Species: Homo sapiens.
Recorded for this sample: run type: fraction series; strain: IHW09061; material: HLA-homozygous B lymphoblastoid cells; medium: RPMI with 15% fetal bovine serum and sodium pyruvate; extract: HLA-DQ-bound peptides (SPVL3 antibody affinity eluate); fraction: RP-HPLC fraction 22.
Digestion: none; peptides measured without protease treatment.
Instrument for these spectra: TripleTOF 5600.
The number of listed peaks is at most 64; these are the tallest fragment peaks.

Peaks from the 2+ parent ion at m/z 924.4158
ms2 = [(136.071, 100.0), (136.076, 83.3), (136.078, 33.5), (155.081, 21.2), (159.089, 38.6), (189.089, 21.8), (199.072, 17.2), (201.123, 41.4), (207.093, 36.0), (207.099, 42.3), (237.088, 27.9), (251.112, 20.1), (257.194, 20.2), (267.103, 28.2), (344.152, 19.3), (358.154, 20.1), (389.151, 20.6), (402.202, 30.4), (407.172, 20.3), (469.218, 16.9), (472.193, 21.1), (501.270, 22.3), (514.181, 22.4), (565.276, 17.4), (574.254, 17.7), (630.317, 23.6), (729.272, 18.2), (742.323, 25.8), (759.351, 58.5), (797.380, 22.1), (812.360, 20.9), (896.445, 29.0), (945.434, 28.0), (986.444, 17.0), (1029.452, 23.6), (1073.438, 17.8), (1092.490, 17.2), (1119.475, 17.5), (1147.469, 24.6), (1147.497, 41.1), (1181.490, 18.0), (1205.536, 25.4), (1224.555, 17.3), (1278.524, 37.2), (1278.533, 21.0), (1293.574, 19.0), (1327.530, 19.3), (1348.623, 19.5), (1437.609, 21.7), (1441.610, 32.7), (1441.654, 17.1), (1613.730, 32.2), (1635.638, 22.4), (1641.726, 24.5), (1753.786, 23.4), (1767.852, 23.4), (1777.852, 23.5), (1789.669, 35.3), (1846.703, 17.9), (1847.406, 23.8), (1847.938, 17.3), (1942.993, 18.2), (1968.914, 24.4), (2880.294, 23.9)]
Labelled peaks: y2 at 207.10, b4 at 402.20, b5 at 501.27, b6 at 630.32, b7 at 759.35, b8 at 945.43, b10 at 1147.50, b10²⁺ at 574.25, b11 at 1278.53, b12 at 1441.61, b14 at 1641.73, y2-H2O at 189.09, b7-NH3 at 742.32, b14-H2O²⁺ at 812.36, a14 at 1613.73, int WSD at 389.15, imm(Y) at 136.08, imm(W) at 159.09
Potential peptides:
- GKSEVEEWSDMYTVTS, firm, 99%
Chemical formula: C79H118N18O31S | Monoisotopic mass: 1846.7931 Da | Mass error: +12.9 ppm | Explained intensity: 34% | Bond coverage: 9 of 15 | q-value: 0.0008 | From protein: Cell adhesion molecule 1 (CADM1, Q9BY67) | Residues: 188-203 | Taxon: Homo sapiens